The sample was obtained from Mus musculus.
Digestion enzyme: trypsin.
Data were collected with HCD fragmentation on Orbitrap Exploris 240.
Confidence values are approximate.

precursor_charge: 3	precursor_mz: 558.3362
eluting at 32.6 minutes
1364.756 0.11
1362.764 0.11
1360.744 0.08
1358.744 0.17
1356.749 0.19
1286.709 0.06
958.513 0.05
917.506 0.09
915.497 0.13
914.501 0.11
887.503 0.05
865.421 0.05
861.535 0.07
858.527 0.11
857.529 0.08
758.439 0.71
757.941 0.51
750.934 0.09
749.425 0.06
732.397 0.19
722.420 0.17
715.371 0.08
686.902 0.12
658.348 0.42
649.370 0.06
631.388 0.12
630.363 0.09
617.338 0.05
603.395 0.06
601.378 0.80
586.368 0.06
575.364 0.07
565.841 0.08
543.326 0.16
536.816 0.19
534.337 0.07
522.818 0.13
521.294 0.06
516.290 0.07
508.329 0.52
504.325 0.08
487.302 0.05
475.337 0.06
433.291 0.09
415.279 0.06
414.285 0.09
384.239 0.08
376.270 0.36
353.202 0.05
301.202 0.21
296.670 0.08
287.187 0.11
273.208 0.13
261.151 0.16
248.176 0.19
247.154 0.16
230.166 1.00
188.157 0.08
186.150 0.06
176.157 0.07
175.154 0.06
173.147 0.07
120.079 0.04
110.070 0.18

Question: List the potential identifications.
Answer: [TMT6plex]-ALEN[Deamidated]GK[TMT6plex]PQK[TMT6plex]
P(correct): 99%

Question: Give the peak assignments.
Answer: y(1) = 376.270, y(2) = 504.325, y(3) = 601.378, y(5)++ = 508.329, y(6)++ = 565.841, y(7)++ = 630.363, y(8)++ = 686.902, b(1) = 301.202, b(2) = 414.285, b(3) = 543.326, b(4) = 658.348, b(5) = 715.371, b(6)++ = 536.816, b(8)++ = 649.370, y(2)-NH3 = 487.302, a(1) = 273.208, intact tag = 230.166